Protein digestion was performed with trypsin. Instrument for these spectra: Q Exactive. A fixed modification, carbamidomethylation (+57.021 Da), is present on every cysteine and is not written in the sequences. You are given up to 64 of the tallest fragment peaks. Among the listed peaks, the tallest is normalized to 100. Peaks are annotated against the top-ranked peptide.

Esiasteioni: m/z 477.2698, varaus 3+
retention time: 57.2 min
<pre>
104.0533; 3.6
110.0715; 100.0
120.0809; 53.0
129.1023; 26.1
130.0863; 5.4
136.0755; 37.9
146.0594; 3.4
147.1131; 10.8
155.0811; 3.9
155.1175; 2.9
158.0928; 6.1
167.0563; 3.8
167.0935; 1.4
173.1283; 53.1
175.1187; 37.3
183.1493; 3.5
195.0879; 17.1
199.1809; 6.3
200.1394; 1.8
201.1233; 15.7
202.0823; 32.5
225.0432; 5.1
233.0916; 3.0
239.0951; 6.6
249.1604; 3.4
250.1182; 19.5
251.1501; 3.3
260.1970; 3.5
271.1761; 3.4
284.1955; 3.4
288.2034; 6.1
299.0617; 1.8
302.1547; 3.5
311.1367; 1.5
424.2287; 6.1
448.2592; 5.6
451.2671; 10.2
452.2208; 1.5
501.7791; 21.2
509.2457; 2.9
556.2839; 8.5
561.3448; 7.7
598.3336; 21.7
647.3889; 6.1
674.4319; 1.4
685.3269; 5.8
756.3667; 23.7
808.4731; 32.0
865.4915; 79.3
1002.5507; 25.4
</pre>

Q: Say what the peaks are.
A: 175.1187 (y1 +R), 288.2034 (y2 +L), 451.2671 (y3 +Y), 598.3336 (y4 +F), 808.4731 (y6 +PI), 865.4915 (y7 +G), 1002.5507 (y8 +H), 501.7791 (y8^2+), 201.1233 (b2 +LS), 158.0928 (y1-NH3), 271.1761 (y2-NH3), 173.1283 (a2), 155.0811 (internal GP), 167.0935 (internal HG-CO), 195.0879 (internal HG), 202.0823 (internal SN), 251.1501 (internal IH), 311.1367 (internal FY), 110.0715 (H immonium), 120.0809 (F immonium), 136.0755 (Y immonium)

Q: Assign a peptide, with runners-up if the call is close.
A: LSNIHGPIFYLR
Assignment confidence: confident

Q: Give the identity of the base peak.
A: The annotation at m/z 110.0715 is H immonium, which stands for the immonium ion of histidine.

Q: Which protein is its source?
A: Cytochrome P450 81F4 (CYP81F4, Q9SZU1), residues 58 to 69 (other genes whose proteins hold it: 2).